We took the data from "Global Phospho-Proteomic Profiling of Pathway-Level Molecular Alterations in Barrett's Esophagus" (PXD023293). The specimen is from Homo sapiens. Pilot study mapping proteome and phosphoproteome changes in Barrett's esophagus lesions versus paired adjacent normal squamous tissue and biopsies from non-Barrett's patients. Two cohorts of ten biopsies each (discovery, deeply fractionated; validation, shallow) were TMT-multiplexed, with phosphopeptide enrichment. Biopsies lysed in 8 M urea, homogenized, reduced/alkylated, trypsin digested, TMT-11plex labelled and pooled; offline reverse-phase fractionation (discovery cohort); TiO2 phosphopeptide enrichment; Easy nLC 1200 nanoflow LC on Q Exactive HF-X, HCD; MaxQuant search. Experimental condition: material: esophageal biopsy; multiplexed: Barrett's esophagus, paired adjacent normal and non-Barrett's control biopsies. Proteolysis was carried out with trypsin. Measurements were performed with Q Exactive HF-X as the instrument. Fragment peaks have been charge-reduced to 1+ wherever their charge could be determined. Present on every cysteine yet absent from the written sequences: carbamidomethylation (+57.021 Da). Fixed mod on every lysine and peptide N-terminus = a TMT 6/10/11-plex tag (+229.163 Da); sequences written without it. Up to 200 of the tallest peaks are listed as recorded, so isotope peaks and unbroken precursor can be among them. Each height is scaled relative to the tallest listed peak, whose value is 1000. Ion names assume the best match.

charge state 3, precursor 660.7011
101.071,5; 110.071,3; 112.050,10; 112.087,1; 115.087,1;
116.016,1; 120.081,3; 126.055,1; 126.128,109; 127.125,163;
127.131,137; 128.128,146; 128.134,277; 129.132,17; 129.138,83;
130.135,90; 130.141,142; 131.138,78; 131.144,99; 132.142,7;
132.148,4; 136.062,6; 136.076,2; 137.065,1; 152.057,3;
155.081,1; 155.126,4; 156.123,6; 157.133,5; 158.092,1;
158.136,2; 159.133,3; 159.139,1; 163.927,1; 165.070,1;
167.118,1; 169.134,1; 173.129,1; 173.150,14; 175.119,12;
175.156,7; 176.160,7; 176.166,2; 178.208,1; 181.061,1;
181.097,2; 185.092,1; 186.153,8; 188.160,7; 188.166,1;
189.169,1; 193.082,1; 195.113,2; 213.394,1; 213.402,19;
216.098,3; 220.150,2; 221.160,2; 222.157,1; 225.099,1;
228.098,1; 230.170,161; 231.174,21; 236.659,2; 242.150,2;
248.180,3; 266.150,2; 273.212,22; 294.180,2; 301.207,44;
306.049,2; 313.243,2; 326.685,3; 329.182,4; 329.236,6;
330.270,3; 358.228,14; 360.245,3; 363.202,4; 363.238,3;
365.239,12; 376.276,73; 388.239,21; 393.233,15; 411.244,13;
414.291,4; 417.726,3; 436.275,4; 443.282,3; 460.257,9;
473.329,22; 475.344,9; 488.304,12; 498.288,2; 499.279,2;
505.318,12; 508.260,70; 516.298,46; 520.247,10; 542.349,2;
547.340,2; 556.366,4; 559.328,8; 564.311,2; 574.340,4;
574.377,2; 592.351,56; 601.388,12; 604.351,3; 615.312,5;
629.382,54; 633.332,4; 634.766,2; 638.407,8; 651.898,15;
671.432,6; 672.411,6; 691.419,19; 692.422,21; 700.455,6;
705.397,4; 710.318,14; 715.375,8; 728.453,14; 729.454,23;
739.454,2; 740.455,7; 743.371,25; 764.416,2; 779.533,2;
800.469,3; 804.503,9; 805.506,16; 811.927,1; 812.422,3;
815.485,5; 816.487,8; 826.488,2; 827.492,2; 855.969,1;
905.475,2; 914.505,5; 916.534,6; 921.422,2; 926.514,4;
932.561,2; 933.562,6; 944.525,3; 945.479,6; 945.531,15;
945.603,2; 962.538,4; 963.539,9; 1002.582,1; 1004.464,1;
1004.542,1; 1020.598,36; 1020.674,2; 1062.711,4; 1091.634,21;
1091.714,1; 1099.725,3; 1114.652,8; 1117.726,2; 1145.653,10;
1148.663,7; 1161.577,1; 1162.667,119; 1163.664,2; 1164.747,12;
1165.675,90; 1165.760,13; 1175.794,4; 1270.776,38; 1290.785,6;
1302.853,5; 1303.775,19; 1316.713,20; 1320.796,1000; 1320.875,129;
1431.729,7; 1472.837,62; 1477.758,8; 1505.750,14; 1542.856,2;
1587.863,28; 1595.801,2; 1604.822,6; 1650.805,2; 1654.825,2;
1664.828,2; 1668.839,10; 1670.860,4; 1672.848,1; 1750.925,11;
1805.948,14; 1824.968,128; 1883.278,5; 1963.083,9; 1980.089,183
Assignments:
ion	m/z
reporter ion	126.128
reporter ion	127.125
reporter ion	127.131
reporter ion	128.128
reporter ion	128.134
reporter ion	129.132
reporter ion	129.138
reporter ion	130.135
reporter ion	130.141
reporter ion	131.138
reporter ion	131.144
reporter ion iso1	132.142
reporter ion iso1	132.148
immonium Y	136.076
intact tag	230.170
intact tag iso1	231.174
a1	365.239
y1	376.276
b1	393.233
y2	475.344
b2	508.260
y3	638.407
b4	710.318
y4	739.454
y5	826.488
y5 iso1	827.492
y7	1270.776
y9	1472.837
a9	1477.758
b9	1505.750
y10	1587.863
b10	1604.822
precursor	1980.089
Rank 1: YN[Deamidated]SDKSSTYVK 65%
Precursor neutral mass: 1979.081 Da